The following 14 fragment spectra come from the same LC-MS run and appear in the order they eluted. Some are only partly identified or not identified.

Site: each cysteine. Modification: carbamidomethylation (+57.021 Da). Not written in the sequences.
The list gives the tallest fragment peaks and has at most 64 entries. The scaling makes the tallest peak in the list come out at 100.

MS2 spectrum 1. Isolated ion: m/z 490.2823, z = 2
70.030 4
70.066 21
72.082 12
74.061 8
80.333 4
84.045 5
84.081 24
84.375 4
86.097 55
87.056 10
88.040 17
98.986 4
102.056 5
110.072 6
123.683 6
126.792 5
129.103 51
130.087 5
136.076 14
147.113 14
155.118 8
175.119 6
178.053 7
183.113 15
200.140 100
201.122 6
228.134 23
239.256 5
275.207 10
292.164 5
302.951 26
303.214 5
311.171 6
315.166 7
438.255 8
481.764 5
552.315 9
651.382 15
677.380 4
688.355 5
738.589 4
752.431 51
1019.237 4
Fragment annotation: y_1 +K = 147.11; y_2 +K = 275.21; y_4 +NY = 552.32; y_5 +V = 651.38; y_6 +T = 752.43; b_2 +NL = 228.13; y_1-H2O = 129.10; y_1-NH3 = 130.09; b_3-H2O = 311.17; a_1 = 87.06; a_2 = 200.14; precursor-NH3++ = 481.76; int TV-H2O = 183.11; int TV = 201.12; int YK = 292.16; int TVN = 315.17; imm(V) = 72.08; imm(T) = 74.06; imm(K-NH3) = 84.08; imm(L/I) = 86.10; imm(Y) = 136.08
Proposed peptide: NLTVNYKK
Posterior probability: 0.99

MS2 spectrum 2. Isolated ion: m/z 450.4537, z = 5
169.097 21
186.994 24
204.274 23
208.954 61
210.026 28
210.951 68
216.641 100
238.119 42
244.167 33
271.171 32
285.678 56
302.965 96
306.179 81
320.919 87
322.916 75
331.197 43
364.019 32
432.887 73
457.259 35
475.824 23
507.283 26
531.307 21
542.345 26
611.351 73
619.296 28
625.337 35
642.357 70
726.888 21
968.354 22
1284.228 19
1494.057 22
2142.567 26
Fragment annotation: y_2 +PK = 244.17; y_6 = 611.35; y_6++ = 306.18; b_6 = 642.36; b_6-NH3 = 625.34
Proposed peptide: AKAKDQTKAQAAAPASVPAQAPK
Posterior probability: 0.60
Other possibilities: something else - 0.40

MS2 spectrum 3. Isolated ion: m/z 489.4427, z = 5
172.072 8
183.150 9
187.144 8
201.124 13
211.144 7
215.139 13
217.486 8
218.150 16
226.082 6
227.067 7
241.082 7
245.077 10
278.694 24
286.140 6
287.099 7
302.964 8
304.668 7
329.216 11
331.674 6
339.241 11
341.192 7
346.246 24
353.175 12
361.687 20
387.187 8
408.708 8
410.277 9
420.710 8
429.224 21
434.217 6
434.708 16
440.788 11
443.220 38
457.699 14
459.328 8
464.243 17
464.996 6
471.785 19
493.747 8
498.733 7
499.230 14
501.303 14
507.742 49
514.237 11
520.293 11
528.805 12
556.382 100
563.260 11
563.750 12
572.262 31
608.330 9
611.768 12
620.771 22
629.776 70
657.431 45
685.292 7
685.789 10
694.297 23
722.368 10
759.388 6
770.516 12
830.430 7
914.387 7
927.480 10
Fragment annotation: y_2 +AK = 218.15; y_3 +K = 346.25; y_4 +I = 459.33; y_5 +P = 556.38; y_5++ = 278.69; y_6 +T = 657.43; y_6++ = 329.22; y_7 +I = 770.52; y_9++ +GD = 471.79; y_10++ +N = 528.81; b_5 = 608.33; b_5++ = 304.67; b_6 +N = 722.37; b_6++ = 361.69; b_7++ +Y = 443.22; b_8++ +E = 507.74; b_9++ +E = 572.26; b_10++ +D = 629.78; b_11++ +E = 694.30; y_2-NH3 = 201.12; y_10-NH3++ = 520.29; b_6-NH3++ = 353.18; b_7-H2O++ = 434.22; b_7-NH3++ = 434.71; b_8-H2O++ = 498.73; b_8-NH3++ = 499.23; b_9-H2O++ = 563.26; b_9-NH3++ = 563.75; b_10-H2O++ = 620.77; b_11-H2O++ = 685.29; b_11-NH3++ = 685.79; int NG = 172.07; int PI-CO = 183.15; int IT-CO = 187.14; int PI = 211.14; int IT = 215.14; int ED-H2O = 227.07; int ED = 245.08; int GDI = 286.14; int NGD = 287.10; int PIK = 339.24; int GDIT = 387.19; int PIKA = 410.28
Proposed peptide: KRDHANYEEDENGDITPIKAK
Posterior probability: 0.99

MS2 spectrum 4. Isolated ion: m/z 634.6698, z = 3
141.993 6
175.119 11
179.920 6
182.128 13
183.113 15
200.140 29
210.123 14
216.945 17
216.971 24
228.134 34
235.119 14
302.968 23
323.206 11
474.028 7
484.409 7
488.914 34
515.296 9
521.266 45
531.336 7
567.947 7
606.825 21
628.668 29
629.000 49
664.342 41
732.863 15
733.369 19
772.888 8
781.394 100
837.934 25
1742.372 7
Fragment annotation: y_1 +R = 175.12; y_4 +PSR = 515.30; y_11++ = 606.83; y_12++ +D = 664.34; y_13++ +H = 732.86; y_14++ +P = 781.39; y_15++ +L = 837.93; b_2 +QV = 228.13; y_14-NH3++ = 772.89; b_2-H2O = 210.12; b_3-H2O = 323.21; b_10-NH3++ = 521.27; a_2 = 200.14; precursor-H2O+++ = 628.67; precursor-NH3+++ = 629.00; int PH = 235.12; y_13++ isotope = 733.37
Proposed peptide: QVLPHDSLPANSQPSRR
Posterior probability: 0.90

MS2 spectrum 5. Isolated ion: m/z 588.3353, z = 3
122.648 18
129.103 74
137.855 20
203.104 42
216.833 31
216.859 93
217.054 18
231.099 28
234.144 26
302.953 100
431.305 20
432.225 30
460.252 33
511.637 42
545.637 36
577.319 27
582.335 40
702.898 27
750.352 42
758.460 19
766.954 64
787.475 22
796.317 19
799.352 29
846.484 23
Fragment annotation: y_3 +KRK = 431.31; y_6 +DQL = 787.48; y_12++ = 766.95; y_12+++ = 511.64; b_2 +TE = 231.10; b_6 = 750.35; b_7++ +L = 432.23; y_1-H2O = 129.10; a_2 = 203.10; precursor-H2O+++ = 582.34
Proposed peptide: TEPREHLLDQLKRK
Posterior probability: 0.90

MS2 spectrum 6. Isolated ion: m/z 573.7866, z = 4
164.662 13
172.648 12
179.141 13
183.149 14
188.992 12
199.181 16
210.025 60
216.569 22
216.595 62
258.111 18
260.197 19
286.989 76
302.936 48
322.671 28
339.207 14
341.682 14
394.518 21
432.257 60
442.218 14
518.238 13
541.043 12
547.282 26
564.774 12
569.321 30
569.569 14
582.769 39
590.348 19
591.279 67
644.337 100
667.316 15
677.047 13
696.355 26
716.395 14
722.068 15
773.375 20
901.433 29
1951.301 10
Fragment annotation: y_4 = 432.26; y_5 +D = 547.28; y_6 +P = 644.34; y_6++ = 322.67; y_7 +E = 773.38; y_8 +Q = 901.43; b_7 = 667.32; b_11++ = 591.28; b_11+++ = 394.52; b_13++ +PL = 696.36; y_8-H2O++ = 442.22; b_10-H2O++ = 518.24; b_11-NH3++ = 582.77
Proposed peptide: GPRPSGDKEEQPLQEPDSGLR
Posterior probability: 0.90

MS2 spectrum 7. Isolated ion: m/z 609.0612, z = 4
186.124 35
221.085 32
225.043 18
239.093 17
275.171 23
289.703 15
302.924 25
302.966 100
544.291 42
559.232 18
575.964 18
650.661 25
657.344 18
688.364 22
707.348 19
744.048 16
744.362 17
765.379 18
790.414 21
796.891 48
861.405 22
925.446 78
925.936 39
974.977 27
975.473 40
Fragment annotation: y_6 = 790.41; y_12++ = 796.89; y_13++ +E = 861.41; y_14++ +Q = 925.45; y_15++ +V = 974.98; b_2 +GK = 186.12; y_15++ isotope = 975.47
Proposed peptide: GKEAVVQEPERSWFQTKEER
Posterior probability: 0.90

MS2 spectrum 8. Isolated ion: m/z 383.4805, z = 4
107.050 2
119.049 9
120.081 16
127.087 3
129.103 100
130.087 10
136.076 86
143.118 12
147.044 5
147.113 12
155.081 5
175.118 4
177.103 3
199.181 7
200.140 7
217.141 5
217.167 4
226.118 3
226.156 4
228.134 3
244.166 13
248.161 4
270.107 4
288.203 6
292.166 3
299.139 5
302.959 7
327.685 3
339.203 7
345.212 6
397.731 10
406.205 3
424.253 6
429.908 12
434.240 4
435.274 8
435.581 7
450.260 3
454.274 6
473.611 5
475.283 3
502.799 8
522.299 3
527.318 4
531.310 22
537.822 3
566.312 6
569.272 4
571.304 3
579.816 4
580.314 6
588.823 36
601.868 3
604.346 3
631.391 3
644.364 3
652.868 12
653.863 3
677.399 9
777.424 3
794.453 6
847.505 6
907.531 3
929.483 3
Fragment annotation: y_1 +K = 147.11; y_2 +T = 248.16; y_4 +LN = 475.28; y_5 +R = 631.39; y_6 +Y = 794.45; y_6++ = 397.73; y_7 +L = 907.53; y_7++ = 454.27; y_8++ +P = 502.80; y_9++ +G = 531.31; y_10++ +D = 588.82; y_11++ +K = 652.87; y_11+++ = 435.58; b_5 = 527.32; y_1-H2O = 129.10; y_1-NH3 = 130.09; y_6-NH3 = 777.42; y_9-H2O++ = 522.30; y_10-H2O++ = 579.82; y_10-NH3++ = 580.31; y_11-NH3++ = 644.36; a_2 = 199.18; int GP-CO = 127.09; int GP = 155.08; int LN-CO = 200.14; int LN = 228.13; int DGP = 270.11; imm(Y) = 136.08
Proposed peptide: LLKDGPLYRLNTK
Posterior probability: 0.99

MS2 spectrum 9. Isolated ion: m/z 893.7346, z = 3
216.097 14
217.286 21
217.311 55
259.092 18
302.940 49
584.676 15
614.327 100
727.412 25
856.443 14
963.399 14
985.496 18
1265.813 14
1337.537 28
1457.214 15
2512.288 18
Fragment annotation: y_5 = 614.33; y_6 +L = 727.41; y_7 +E = 856.44; y_8 +E = 985.50; b_2 +SQ = 216.10; b_12 = 1337.54; int EE = 259.09
Proposed peptide: SQTTTERDSDTDVEEEELPVENR
Posterior probability: 0.90

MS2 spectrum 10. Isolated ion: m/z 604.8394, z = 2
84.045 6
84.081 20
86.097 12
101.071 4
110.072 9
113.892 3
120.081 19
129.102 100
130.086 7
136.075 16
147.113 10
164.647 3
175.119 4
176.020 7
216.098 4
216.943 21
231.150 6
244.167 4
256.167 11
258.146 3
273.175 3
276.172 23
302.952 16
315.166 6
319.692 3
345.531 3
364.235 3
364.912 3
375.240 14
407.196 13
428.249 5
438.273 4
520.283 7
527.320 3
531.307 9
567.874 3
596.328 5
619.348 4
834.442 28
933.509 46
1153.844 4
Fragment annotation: y_1 +K = 147.11; y_3 +ME = 407.20; y_4 +I = 520.28; y_5 +V = 619.35; y_7 +SQ = 834.44; y_9++ +KV = 531.31; b_2 +FK = 276.17; b_3 +V = 375.24; y_1-H2O = 129.10; y_1-NH3 = 130.09; y_2-H2O = 258.15; precursor-NH3++ = 596.33; int SQ = 216.10; int VSQ = 315.17; int SQVI = 428.25; imm(E-H2O) = 84.05; imm(K-NH3) = 84.08; imm(L/I) = 86.10; imm(Q) = 101.07; imm(F) = 120.08
Proposed peptide: FKVSQVIMEK
Posterior probability: 0.99

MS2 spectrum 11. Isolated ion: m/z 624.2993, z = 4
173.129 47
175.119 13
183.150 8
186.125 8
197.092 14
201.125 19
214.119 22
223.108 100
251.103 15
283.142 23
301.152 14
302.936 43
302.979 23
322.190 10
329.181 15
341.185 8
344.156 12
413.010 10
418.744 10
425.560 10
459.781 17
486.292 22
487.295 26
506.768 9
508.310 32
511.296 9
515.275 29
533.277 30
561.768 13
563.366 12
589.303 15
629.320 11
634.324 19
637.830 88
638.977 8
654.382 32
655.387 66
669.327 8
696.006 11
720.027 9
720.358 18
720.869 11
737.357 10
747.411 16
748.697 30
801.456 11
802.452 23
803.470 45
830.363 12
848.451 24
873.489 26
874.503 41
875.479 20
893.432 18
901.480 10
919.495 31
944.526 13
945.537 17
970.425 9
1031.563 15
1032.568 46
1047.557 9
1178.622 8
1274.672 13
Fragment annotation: y_1 +R = 175.12; y_2 +F = 322.19; y_4 +LK = 563.37; y_6++ +SW = 418.74; y_9++ +PED = 589.30; y_10++ +P = 637.83; y_10+++ = 425.56; y_15++ = 893.43; y_18+++ +DGK = 696.01; y_20+++ +SA = 748.70; b_2 +SY = 251.10; y_10-NH3++ = 629.32; a_2 = 223.11; int DGK = 301.15
Proposed peptide: SYSADGKGTESHPPEDSWLKFR
Posterior probability: 0.90

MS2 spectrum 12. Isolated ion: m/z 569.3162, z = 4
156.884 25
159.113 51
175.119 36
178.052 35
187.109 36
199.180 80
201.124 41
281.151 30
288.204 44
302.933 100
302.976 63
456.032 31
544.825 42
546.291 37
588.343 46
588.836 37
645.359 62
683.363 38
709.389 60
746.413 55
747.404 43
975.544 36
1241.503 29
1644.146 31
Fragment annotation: y_1 +R = 175.12; y_2 +L = 288.20; y_4 +EE = 546.29; y_5 +V = 645.36; y_6 +T = 746.41; y_8 +TK = 975.54; y_9++ +L = 544.83; y_10++ +S = 588.34; y_12++ +NQ = 709.39; y_17+++ = 683.36; a_2 = 199.18; int SL = 201.12
Proposed peptide: LLKLEMENQSLTKTVEELR
Posterior probability: 0.99

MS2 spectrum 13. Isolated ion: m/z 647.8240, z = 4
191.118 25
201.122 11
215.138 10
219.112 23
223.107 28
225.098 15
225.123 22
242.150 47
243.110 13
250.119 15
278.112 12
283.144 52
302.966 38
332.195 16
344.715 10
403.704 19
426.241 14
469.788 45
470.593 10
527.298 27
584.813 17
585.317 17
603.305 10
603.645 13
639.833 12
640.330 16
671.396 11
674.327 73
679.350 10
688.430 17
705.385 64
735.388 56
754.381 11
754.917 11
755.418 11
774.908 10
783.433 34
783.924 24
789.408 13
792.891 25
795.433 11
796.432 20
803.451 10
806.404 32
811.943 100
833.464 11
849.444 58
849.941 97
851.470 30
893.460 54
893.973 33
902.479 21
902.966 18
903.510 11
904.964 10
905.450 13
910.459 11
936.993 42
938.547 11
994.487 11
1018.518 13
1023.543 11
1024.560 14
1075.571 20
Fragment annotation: y_5 = 688.43; y_5++ = 344.72; y_7++ +HI = 469.79; y_8++ +D = 527.30; y_9++ +D = 584.81; y_11++ +IQ = 705.39; y_11+++ = 470.59; y_12++ +V = 754.92; y_13++ +G = 783.43; y_14++ +G = 811.94; y_15++ +Y = 893.46; y_16++ +S = 936.99; y_17++ +Y = 1018.52; y_17+++ = 679.35; y_5-NH3 = 671.40; y_10-H2O++ = 639.83; y_10-NH3++ = 640.33; y_13-NH3++ = 774.91; a_2 = 283.14; int YGG = 278.11; y_9++ isotope = 585.32; y_12++ isotope = 755.42
Proposed peptide: YFQNYSYGGVIQDDHIPFLRR
Posterior probability: 0.99

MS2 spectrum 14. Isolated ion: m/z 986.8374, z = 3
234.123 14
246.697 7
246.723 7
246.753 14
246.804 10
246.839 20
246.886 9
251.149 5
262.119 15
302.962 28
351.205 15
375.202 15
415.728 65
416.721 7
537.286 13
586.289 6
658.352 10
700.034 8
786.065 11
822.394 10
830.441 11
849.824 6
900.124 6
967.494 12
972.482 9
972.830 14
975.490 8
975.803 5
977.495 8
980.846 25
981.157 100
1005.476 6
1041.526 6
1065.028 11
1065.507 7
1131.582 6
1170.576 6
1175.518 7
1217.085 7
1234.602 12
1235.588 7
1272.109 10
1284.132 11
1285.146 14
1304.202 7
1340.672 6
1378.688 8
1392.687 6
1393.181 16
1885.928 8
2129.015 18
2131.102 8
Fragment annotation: y_5++ = 351.21; y_6 +E = 830.44; y_6++ = 415.73; y_8++ +KD = 537.29; y_10++ +LE = 658.35; b_2 +NF = 262.12; b_3 +L = 375.20; b_13++ = 822.39; b_15 +LE = 1885.93; b_17 +KD = 2129.02; b_17++ = 1065.03; b_20++ +ERE = 1272.11; b_22++ +QL = 1392.69; y_19-NH3++ = 1234.60; y_20-NH3++ = 1284.13; y_21-NH3++ = 1340.67; b_5-NH3 = 586.29; a_2 = 234.12; precursor-H2O+++ = 980.85; precursor-NH3+++ = 981.16; b_22++ isotope = 1393.18
Proposed peptide: NFLVEEEQRQLQELEKDEREQLR
Posterior probability: 0.90

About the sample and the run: The sample was prepared from Homo sapiens. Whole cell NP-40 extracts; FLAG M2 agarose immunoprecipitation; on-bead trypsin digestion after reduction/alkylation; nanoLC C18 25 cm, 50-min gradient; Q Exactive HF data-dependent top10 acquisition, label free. Sample details: strain: HEK293; material: cells; extract: FLAG immunoprecipitation. Enzyme used for proteolysis: trypsin. Spectra from Q Exactive HF, fragmentation method HCD.